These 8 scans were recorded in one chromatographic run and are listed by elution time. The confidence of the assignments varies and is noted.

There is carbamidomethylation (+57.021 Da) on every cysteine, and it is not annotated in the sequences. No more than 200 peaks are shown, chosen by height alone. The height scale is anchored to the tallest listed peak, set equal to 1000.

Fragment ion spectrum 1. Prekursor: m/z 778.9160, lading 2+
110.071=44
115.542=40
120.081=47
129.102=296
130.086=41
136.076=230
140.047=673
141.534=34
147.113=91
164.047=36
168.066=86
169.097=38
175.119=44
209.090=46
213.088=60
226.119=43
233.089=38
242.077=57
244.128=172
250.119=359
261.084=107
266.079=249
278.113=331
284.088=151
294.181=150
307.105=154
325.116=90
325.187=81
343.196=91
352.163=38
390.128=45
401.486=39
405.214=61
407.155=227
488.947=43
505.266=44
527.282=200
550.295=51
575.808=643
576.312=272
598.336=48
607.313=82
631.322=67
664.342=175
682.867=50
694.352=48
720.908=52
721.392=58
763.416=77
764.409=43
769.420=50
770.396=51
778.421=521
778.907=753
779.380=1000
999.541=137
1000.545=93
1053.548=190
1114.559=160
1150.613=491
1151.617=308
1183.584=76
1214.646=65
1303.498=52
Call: DKVVDHVNVQQFK selected as M+1, probability 90%; or DKVVDHVVNQQFK selected as M+1, probability 10%
These differ by one swap of neighbours.
PTMs: none
Calculated monoisotopic mass: 1554.8154 Da
Backbone bonds with an ion: 10 of 12
Precursor neutral mass: 1555.817 Da (M+1 peak)
Fragment ions, taking the likeliest candidate:
y1 +K	147.11
y2 +F	294.18
y4 +QQ	550.30
y6 +NV	763.42
y8 +HV	999.54
y9 +D	1114.56
y10++ +V	607.31
y12++ +KV	720.91
b2 +DK	244.13
b3 +V	343.20
b6 +VDH	694.35
y1-H2O	129.10
y1-NH3	130.09
y3-NH3	405.21
b2-H2O	226.12
b3-H2O	325.19
precursor-H2O++	769.42
internal VDH	352.16
immonium H	110.07
immonium F	120.08
y8 isotope	1000.55

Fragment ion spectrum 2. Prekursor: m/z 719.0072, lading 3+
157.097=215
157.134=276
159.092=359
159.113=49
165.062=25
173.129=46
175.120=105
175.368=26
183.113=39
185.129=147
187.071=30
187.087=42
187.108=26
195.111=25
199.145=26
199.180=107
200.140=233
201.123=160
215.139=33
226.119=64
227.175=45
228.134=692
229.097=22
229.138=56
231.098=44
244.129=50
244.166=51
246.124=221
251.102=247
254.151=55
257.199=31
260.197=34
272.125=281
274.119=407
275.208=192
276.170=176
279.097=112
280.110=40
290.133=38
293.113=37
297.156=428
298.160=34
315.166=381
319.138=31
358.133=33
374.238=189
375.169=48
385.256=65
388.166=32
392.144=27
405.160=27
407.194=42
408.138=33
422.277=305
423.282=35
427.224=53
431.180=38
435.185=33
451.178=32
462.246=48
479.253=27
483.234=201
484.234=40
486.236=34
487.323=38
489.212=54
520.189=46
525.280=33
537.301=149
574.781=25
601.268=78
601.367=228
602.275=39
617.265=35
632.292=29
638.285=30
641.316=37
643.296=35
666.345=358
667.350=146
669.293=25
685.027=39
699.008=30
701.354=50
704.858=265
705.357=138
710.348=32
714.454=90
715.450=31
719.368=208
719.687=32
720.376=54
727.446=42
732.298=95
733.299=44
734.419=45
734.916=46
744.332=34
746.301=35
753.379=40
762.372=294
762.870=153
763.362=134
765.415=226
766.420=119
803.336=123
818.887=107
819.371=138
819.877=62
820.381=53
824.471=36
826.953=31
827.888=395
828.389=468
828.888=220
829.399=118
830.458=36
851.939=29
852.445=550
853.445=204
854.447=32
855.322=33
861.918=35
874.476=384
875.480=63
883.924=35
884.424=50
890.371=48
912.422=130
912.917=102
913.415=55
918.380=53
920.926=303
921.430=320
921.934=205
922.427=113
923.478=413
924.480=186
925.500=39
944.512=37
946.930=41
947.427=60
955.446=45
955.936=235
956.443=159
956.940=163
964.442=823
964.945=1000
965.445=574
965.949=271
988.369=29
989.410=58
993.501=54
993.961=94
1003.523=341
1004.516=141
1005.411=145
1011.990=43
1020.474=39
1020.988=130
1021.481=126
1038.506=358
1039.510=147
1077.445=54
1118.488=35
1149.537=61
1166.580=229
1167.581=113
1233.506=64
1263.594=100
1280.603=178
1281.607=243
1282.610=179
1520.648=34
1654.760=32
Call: [Carbamyl]-AISWMDKNQDASVEDFKK, probability 85%
PTMs: carbamylation on the N-terminus
Calculated monoisotopic mass: 2154.0052 Da
Backbone bonds with an ion: 16 of 17
Precursor neutral mass: 2154.000 Da
Fragment ions:
y2 +KK	275.21
y3 +F	422.28
y4 +D	537.30
y5 +E	666.35
y6 +V	765.42
y7 +S	852.45
y8 +A	923.48
y8++	462.25
y9 +D	1038.51
y10 +Q	1166.58
y11 +N	1280.60
y12++ +K	704.86
y13++ +D	762.37
y14 +M	1654.76
y14++	827.89
y15++ +W	920.93
y16++ +S	964.44
y16+++	643.30
y17++ +I	1020.99
b2 +[Carbamyl]-AI	228.13
b3 +S	315.17
b5 +WM	632.29
y2-H2O	257.20
y10-NH3	1149.54
y10-H2O++	574.78
y11-NH3	1263.59
y14-H2O++	818.89
y14-NH3++	819.37
y15-NH3++	912.42
y16-H2O++	955.45
y16-NH3++	955.94
y17-H2O++	1011.99
b3-H2O	297.16
b4-H2O	483.23
a2	200.14
internal SV-CO	159.11
internal IS-CO	173.13
internal IS-H2O	183.11
internal DA	187.07
internal SV	187.11
internal IS	201.12
internal DK	244.13
internal SW-CO	246.12
internal SW	274.12
internal FK	276.17
internal NQD	358.13
internal MDK	375.17
internal EDF	392.14
internal SWM	405.16
internal SVED	431.18
internal MDKN	489.21
internal SWMD	520.19
immonium W	159.09
b2 isotope	229.14
b3-H2O isotope	298.16
y3 isotope	423.28
b4-H2O isotope	484.23
y5 isotope	667.35
y12++ isotope	705.36
y13++ isotope	762.87
y6 isotope	766.42
y14-NH3++ isotope	819.88
y14-NH3++ 2nd isotope	820.38
y14++ isotope	828.39
y14++ 2nd isotope	828.89
y7 isotope	853.45
y7 2nd isotope	854.45
y15-NH3++ isotope	912.92
y15-NH3++ 2nd isotope	913.42
y15++ isotope	921.43
y15++ 2nd isotope	921.93
y8 isotope	924.48
y16-NH3++ isotope	956.44
y16-NH3++ 2nd isotope	956.94
y16++ isotope	964.95
y16++ 2nd isotope	965.45
y16++ 3rd isotope	965.95
y17++ isotope	1021.48
y9 isotope	1039.51
y10 isotope	1167.58
y11 isotope	1281.61
y11 2nd isotope	1282.61

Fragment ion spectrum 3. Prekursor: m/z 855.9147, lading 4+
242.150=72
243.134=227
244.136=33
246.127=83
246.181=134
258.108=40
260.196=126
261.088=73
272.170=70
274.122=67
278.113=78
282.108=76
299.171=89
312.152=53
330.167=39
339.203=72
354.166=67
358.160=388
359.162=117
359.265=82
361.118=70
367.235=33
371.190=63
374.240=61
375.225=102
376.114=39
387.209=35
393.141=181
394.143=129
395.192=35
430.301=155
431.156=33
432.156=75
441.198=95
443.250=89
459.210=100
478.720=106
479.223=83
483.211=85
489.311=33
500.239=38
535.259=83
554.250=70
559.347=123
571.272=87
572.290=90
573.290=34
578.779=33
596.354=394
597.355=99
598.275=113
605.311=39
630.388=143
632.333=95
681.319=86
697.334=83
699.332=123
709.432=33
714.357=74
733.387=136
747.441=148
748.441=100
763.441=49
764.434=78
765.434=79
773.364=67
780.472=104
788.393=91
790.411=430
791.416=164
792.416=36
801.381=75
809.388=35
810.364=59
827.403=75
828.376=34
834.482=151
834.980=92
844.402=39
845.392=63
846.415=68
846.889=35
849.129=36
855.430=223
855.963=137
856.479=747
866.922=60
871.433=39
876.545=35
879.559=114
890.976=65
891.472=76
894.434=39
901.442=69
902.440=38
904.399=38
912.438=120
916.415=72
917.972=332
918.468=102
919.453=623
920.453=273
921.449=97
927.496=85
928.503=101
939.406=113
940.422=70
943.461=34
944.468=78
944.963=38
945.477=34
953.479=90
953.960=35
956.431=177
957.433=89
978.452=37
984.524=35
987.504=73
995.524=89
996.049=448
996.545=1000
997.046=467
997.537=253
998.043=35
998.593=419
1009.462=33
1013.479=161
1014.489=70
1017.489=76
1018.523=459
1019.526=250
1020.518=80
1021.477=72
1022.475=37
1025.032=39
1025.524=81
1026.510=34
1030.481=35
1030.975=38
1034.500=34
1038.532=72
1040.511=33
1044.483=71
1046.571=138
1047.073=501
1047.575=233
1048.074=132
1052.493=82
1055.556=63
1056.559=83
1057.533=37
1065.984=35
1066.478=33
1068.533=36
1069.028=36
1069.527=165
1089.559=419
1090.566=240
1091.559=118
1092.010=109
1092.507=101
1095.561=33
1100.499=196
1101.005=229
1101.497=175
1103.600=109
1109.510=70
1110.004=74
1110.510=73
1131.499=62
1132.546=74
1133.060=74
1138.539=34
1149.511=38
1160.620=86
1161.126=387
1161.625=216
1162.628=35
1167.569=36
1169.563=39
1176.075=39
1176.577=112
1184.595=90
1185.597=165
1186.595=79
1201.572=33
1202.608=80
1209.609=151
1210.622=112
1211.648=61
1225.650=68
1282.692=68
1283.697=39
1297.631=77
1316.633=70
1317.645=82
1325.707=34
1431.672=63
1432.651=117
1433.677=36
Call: QLEEAQQELSGASSEADKASASIAVECAEALVK selected as M+1, probability 99%
PTMs: only the fixed ones
Calculated monoisotopic mass: 3418.6410 Da
Backbone bonds with an ion: 21 of 32
Precursor neutral mass: 3419.630 Da (M+1 peak)
Fragment ions:
y2 +VK	246.18
y3 +L	359.27
y4 +A	430.30
y5 +E	559.35
y6 +A	630.39
y7 +C	790.41
y8 +E	919.45
y9 +V	1018.52
y10 +A	1089.56
y21++	1068.53
y23++ +GA	1132.55
y24++ +S	1176.08
b2 +QL	242.15
b3 +E	371.19
b4 +E	500.24
b5 +A	571.27
b6 +Q	699.33
b8 +QE	956.43
b20++	1030.48
b21++ +A	1065.98
b22++ +S	1109.51
b24++ +IA	1201.57
y8-H2O	901.44
y24-NH3++	1167.57
b3-NH3	354.17
b4-NH3	483.21
b5-NH3	554.25
b6-H2O	681.32
b7-NH3	810.36
b8-NH3	939.41
b9-NH3	1052.49
b10-H2O	1138.54
b19-NH3++	978.45
b20-H2O++	1021.48
b22-H2O++	1100.50
internal ELS	330.17
internal ECA	361.12
internal CAEA	432.16
y7 isotope	791.42
y7 2nd isotope	792.42
y8-H2O isotope	902.44
y8 isotope	920.45
y8 2nd isotope	921.45
b8 isotope	957.43
y9 isotope	1019.53
b20++ isotope	1030.98
b21++ isotope	1066.48
y21++ isotope	1069.03
y10 isotope	1090.57
b22-H2O++ isotope	1101.01
b22-H2O++ 2nd isotope	1101.50
b22++ isotope	1110.00
b22++ 2nd isotope	1110.51
y24++ isotope	1176.58

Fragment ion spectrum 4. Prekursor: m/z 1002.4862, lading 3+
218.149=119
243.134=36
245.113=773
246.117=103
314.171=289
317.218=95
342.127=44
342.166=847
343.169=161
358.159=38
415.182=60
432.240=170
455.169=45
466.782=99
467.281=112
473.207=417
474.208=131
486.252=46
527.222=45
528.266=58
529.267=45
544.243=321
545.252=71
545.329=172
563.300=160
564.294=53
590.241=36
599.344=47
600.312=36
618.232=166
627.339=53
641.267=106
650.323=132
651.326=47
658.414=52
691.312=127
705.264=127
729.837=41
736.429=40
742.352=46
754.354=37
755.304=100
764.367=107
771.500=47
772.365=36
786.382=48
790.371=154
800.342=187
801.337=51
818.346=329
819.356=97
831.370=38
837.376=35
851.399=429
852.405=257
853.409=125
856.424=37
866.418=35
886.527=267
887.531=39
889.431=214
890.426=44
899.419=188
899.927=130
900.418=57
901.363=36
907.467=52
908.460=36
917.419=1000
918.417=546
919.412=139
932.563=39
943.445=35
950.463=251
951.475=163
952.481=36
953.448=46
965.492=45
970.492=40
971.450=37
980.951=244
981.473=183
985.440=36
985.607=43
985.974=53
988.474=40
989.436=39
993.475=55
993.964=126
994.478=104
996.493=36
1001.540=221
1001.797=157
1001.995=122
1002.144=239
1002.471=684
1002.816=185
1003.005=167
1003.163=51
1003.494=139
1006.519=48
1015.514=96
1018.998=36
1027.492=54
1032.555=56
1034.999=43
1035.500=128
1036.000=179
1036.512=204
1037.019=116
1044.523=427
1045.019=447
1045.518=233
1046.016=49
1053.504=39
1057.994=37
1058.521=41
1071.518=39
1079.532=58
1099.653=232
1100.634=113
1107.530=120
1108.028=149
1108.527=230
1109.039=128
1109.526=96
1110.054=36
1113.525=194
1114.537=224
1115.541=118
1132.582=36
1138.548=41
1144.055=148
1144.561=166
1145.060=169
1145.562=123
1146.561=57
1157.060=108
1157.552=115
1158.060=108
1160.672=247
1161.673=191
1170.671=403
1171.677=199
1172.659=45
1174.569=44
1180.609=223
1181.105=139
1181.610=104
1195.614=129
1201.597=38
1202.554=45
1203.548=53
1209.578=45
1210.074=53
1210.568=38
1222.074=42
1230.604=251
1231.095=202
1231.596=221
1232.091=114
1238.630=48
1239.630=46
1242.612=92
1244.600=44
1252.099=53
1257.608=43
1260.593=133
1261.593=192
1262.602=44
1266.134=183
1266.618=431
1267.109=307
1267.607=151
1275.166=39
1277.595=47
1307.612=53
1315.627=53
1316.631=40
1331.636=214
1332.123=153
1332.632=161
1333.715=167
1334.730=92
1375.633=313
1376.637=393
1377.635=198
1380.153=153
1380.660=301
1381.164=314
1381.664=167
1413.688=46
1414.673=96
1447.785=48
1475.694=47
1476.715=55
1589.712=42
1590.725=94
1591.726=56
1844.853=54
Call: MADHYSLVPGGSNNNNYANVDLILDVAK selected as M+1, probability 98%
PTMs: none
Calculated monoisotopic mass: 3003.4396 Da
Backbone bonds with an ion: 15 of 27
Precursor neutral mass: 3004.437 Da (M+1 peak)
Fragment ions:
y2 +AK	218.15
y3 +V	317.22
y4 +D	432.24
y5 +L	545.33
y6 +I	658.41
y7 +L	771.50
y8 +D	886.53
y11 +ANV	1170.67
y12 +Y	1333.72
y13 +N	1447.79
y20++	1044.52
b4	455.17
b5 +Y	618.23
b6 +S	705.26
b7 +L	818.35
b8 +V	917.42
y20-H2O++	1035.50
y20-NH3++	1036.00
b7-H2O	800.34
b8-H2O	899.42
a5	590.24
precursor-NH3+++	996.49
internal PGGSNN	527.22
b7 isotope	819.36
y8 isotope	887.53
b8-H2O isotope	900.42
b8 isotope	918.42
b8 2nd isotope	919.41
y20++ isotope	1045.02
y20++ 2nd isotope	1045.52
y20++ 3rd isotope	1046.02
y11 isotope	1171.68
y12 isotope	1334.73

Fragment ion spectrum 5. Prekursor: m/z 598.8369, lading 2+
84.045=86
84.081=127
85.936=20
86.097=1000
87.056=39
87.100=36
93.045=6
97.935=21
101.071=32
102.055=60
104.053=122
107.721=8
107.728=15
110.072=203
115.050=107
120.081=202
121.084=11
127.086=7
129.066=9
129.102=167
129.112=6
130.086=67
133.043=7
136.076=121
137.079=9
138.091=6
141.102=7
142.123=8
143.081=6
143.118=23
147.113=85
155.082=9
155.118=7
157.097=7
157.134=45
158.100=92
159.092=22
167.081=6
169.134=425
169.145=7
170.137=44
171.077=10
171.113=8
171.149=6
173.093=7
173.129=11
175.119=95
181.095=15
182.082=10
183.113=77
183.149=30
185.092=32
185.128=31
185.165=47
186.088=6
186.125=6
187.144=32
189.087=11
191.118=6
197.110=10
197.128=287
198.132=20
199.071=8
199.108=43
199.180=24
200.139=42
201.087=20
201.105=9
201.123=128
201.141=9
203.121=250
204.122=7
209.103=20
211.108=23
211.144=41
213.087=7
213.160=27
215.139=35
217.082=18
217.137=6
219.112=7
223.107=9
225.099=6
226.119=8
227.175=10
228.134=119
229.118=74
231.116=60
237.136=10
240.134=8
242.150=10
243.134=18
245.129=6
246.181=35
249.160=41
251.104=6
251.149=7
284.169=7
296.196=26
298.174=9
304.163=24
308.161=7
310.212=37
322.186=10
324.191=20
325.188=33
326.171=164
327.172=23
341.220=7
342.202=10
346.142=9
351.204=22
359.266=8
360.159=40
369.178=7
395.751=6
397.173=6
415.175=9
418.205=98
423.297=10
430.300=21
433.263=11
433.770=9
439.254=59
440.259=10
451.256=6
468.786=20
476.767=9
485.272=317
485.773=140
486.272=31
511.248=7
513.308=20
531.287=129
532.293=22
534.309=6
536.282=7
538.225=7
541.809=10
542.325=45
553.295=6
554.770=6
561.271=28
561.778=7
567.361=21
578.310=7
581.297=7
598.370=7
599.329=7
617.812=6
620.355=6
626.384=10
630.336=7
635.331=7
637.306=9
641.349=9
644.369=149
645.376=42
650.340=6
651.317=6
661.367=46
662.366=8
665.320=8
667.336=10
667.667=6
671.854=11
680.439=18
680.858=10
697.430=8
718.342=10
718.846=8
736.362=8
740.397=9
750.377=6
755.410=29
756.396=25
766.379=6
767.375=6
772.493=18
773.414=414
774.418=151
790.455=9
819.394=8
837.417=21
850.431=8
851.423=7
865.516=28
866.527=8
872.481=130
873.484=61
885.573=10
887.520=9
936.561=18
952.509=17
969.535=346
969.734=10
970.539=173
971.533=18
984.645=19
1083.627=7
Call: [Carbamyl]-ALPVEILNER, probability 85%
PTMs: carbamylation on the N-terminus
Calculated monoisotopic mass: 1195.6561 Da
Backbone bonds with an ion: 9 of 9
Precursor neutral mass: 1195.659 Da
Fragment ions:
y1 +R	175.12
y2 +E	304.16
y3 +N	418.21
y4 +L	531.29
y5 +I	644.37
y6 +E	773.41
y7 +V	872.48
y8 +P	969.54
y8++	485.27
y9++ +L	541.81
b1 +[Carbamyl]-A	115.05
b2 +L	228.13
b3 +P	325.19
b5 +VE	553.30
y6-H2O	755.41
y6-NH3	756.40
y8-NH3	952.51
a1	87.06
a2	200.14
internal PV-CO	169.13
internal LP-CO	183.15
internal PV	197.13
internal IL-CO	199.18
internal VE-CO	201.12
internal VE-H2O	211.11
internal LP	211.14
internal EI-CO	215.14
internal IL	227.18
internal VE	229.12
internal EI	243.13
internal PVE-H2O	308.16
internal LPV	310.21
internal VEI-H2O	324.19
internal PVE	326.17
internal ILN	341.22
internal VEI	342.20
internal LPVE	439.25
immonium E-H2O	84.05
immonium L/I	86.10
immonium E	102.06
immonium R	129.11
immonium L/I isotope	87.10
internal PV-CO isotope	170.14
internal PV isotope	198.13
internal PVE isotope	327.17
internal LPVE isotope	440.26
y8++ isotope	485.77
y8++ 2nd isotope	486.27
y4 isotope	532.29
y5 isotope	645.38
y6 isotope	774.42
y7 isotope	873.48
y8 isotope	970.54

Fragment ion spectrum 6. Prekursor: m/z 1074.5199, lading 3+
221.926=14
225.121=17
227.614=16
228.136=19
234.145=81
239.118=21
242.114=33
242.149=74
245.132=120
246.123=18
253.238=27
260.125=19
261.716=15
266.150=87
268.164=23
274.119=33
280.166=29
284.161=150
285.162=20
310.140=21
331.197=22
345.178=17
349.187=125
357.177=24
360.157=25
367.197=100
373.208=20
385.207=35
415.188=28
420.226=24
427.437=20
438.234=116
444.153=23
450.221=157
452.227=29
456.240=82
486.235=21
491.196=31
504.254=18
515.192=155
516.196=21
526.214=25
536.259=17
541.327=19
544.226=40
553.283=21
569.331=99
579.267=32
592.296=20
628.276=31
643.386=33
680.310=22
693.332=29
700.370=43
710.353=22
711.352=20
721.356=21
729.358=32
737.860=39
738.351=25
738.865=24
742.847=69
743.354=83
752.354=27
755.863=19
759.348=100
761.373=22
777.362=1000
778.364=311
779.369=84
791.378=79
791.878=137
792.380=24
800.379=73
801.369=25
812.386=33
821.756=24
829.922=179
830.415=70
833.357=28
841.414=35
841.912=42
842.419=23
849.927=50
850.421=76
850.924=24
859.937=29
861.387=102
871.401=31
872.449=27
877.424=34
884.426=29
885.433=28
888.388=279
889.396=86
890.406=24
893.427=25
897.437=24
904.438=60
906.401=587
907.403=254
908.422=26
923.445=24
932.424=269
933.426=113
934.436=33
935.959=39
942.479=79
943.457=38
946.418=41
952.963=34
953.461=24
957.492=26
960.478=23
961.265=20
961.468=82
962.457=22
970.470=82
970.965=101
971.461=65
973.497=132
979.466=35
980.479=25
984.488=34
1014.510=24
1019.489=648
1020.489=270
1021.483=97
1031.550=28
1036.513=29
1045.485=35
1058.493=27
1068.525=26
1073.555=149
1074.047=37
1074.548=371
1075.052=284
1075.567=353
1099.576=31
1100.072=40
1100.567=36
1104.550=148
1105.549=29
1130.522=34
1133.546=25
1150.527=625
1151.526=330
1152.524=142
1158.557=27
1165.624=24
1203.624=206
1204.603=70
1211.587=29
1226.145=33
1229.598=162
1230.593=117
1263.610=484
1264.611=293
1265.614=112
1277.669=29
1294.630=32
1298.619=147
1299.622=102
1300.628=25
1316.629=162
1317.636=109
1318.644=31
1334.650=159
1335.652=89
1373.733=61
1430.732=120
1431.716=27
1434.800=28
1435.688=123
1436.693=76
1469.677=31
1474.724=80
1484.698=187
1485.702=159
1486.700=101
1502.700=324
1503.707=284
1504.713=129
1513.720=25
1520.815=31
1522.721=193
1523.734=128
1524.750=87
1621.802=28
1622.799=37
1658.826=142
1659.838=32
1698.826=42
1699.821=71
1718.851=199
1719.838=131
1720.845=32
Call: LQDYGFHAPTVSWPVSTALMIEPTESESK selected as M+1, probability 99%
PTMs: none
Calculated monoisotopic mass: 3219.5434 Da
Backbone bonds with an ion: 21 of 28
Precursor neutral mass: 3220.538 Da (M+1 peak)
Fragment ions:
y2 +SK	234.15
y4 +SE	450.22
y5 +E	579.27
y6 +T	680.31
y7 +P	777.36
y8 +E	906.40
y9 +I	1019.49
y10 +M	1150.53
y11 +L	1263.61
y12 +A	1334.65
y13 +T	1435.69
y14 +S	1522.72
y15 +V	1621.80
y16 +P	1718.85
y16++	859.94
y17++ +W	952.96
b2 +LQ	242.15
b3 +D	357.18
b7	861.39
b8 +A	932.42
b10 +PT	1130.52
b11 +V	1229.60
b12 +S	1316.63
b13 +W	1502.70
b14++ +P	800.38
b15 +V	1698.83
b15++	849.93
b16++ +S	893.43
b18++ +TA	979.47
y3-H2O	345.18
y7-H2O	759.35
y8-H2O	888.39
b2-NH3	225.12
b11-H2O	1211.59
b12-H2O	1298.62
b13-H2O	1484.70
b13-H2O++	742.85
b13-NH3++	743.35
b14-H2O++	791.38
b14-NH3++	791.88
b15-NH3++	841.41
b16-H2O++	884.43
b18-H2O++	970.47
precursor-NH3+++	1068.53
internal STA-H2O	242.11
internal LM	245.13
internal SW-CO	246.12
internal STA	260.13
internal PVS-H2O	266.15
internal SW	274.12
internal PVS	284.16
internal STAL	373.21
internal PTVS	385.21
internal PTESE	544.23
internal PVSTAL	569.33
internal PVS isotope	285.16
y7 isotope	778.36
y7 2nd isotope	779.37
b14-NH3++ isotope	792.38
b15-NH3++ isotope	841.91
b15-NH3++ 2nd isotope	842.42
b15++ isotope	850.42
b15++ 2nd isotope	850.92
y8-H2O isotope	889.40
y8-H2O 2nd isotope	890.41
y8 isotope	907.40
b8 isotope	933.43
b8 2nd isotope	934.44
y17++ isotope	953.46
b18-H2O++ isotope	970.97
b18-H2O++ 2nd isotope	971.46
y9 isotope	1020.49
y9 2nd isotope	1021.48
y10 isotope	1151.53
y10 2nd isotope	1152.52
b11 isotope	1230.59
y11 isotope	1264.61
y11 2nd isotope	1265.61
b12-H2O isotope	1299.62
b12-H2O 2nd isotope	1300.63
b12 isotope	1317.64
b12 2nd isotope	1318.64
y12 isotope	1335.65
y13 isotope	1436.69
b13-H2O isotope	1485.70
b13-H2O 2nd isotope	1486.70
b13 isotope	1503.71
b13 2nd isotope	1504.71
y14 isotope	1523.73
y14 2nd isotope	1524.75
y15 isotope	1622.80
b15 isotope	1699.82

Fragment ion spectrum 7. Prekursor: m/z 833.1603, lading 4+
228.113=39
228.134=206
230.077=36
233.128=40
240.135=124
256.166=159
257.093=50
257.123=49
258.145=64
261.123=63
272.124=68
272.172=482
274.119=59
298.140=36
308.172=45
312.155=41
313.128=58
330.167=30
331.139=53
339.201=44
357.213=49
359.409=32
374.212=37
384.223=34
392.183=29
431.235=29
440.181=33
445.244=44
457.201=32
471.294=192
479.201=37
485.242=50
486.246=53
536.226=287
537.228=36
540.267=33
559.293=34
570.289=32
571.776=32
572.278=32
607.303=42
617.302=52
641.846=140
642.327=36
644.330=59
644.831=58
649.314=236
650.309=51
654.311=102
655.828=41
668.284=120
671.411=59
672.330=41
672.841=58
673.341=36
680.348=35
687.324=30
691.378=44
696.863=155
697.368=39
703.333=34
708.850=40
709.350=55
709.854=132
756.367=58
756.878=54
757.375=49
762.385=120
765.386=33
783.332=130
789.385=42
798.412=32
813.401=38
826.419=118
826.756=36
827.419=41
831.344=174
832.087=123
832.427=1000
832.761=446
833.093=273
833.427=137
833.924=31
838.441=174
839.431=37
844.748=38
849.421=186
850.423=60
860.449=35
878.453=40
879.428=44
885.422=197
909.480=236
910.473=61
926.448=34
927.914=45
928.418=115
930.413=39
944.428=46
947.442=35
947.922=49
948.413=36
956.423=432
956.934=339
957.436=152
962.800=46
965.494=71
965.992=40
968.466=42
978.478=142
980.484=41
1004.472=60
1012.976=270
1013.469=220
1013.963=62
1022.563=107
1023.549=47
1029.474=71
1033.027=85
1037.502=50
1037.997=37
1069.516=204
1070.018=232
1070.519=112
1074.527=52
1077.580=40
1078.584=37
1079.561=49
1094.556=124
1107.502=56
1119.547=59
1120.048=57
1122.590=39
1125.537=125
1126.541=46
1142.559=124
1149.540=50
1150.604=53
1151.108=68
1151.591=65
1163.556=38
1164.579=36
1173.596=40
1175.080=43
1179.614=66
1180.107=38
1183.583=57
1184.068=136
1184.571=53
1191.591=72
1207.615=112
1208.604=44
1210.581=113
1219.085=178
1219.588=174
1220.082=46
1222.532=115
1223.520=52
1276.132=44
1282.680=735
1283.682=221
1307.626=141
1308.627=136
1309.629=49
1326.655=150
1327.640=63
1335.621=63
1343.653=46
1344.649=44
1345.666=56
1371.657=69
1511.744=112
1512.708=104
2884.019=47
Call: WSGLSFTLAEVILGSGHTHGDWQSLLGGCSR selected as M+1, probability 90%
PTMs: only the fixed ones
Calculated monoisotopic mass: 3327.6095 Da
Backbone bonds with an ion: 16 of 30
Precursor neutral mass: 3328.612 Da (M+1 peak)
Fragment ions:
y4	479.20
y5 +G	536.23
y6 +L	649.31
y7 +L	762.39
y8 +S	849.42
y10 +WQ	1163.56
y12 +GD	1335.62
y17++	927.91
y18++ +G	956.42
y19++ +L	1012.98
y20++ +I	1069.52
y22++ +EV	1183.58
y22+++	789.39
y23++ +A	1219.09
b2 +WS	274.12
b3 +G	331.14
b11	1191.59
b17++	878.45
y18-NH3++	947.92
y19-NH3++	1004.47
y23-NH3++	1210.58
b3-H2O	313.13
b10-H2O	1074.53
b11-H2O	1173.60
internal LGG	228.13
internal SGL-H2O	240.14
internal SGL	258.15
y5 isotope	537.23
y8 isotope	850.42
y17++ isotope	928.42
y20++ isotope	1070.02
y20++ 2nd isotope	1070.52
y23++ isotope	1219.59
y23++ 2nd isotope	1220.08

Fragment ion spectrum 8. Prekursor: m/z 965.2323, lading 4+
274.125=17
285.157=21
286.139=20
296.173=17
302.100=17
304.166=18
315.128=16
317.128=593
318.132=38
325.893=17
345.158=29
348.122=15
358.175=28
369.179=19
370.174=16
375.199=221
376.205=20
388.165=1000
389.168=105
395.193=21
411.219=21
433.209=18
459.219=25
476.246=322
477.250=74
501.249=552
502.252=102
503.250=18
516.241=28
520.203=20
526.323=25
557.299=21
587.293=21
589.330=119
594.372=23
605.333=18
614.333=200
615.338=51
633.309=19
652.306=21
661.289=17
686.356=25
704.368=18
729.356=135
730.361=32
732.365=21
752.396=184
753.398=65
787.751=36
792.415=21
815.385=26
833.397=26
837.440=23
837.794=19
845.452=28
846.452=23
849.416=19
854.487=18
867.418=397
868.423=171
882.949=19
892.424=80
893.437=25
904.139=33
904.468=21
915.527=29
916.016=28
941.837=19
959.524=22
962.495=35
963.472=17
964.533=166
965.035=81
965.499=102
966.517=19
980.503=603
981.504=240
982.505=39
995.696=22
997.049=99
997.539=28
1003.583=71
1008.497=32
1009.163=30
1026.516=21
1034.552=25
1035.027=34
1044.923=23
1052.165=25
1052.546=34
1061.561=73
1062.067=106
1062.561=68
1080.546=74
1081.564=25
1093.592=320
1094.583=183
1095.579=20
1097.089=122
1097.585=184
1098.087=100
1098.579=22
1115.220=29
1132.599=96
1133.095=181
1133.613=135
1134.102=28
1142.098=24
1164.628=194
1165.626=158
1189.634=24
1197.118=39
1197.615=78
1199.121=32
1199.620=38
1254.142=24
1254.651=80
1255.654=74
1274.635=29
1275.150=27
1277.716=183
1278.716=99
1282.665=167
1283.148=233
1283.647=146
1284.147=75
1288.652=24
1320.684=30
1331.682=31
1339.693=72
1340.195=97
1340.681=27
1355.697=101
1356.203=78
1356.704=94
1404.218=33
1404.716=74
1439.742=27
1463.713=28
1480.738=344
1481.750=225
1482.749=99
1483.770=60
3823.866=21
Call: FGVETVAESMELGN[Deamidated]EAAEYVSEHFVKPIKLEFEK, probability 80%; or FGVETVAESMELGNEAAEYVSEHFVKPIKLEFEK selected as M+1, probability 10%
Deamidation and a 13C precursor both add about 1 Da.
Precursor neutral mass: 3856.900 Da
Fragment ions, taking the likeliest candidate:
y8	1003.58
y15++	915.53
y16++ +Y	997.05
y17++ +E	1061.56
y18++ +A	1097.09
y19++ +A	1132.60
y20++ +E	1197.12
y21++ +N[Deamidated]	1254.65
y22++ +G	1283.15
y23++ +L	1339.69
y24++ +E	1404.22
y26+++ +SM	1009.16
y27+++ +E	1052.17
b3 +FGV	304.17
b4 +E	433.21
b7 +TVA	704.37
b8 +E	833.40
y17-H2O++	1052.55
y22-NH3++	1274.64
b5-H2O	516.24
b7-H2O	686.36
b8-H2O	815.39
y17++ isotope	1062.07
y17++ 2nd isotope	1062.56
y18++ isotope	1097.59
y18++ 2nd isotope	1098.09
y18++ 3rd isotope	1098.58
y19++ isotope	1133.10
y20++ isotope	1197.62
y22++ isotope	1283.65
y22++ 2nd isotope	1284.15
y23++ isotope	1340.20
y24++ isotope	1404.72

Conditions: The sample under study is from Nematostella vectensis. Digest: trypsin. The peptide ions were fragmented by HCD; the mass spectrometer was Q Exactive.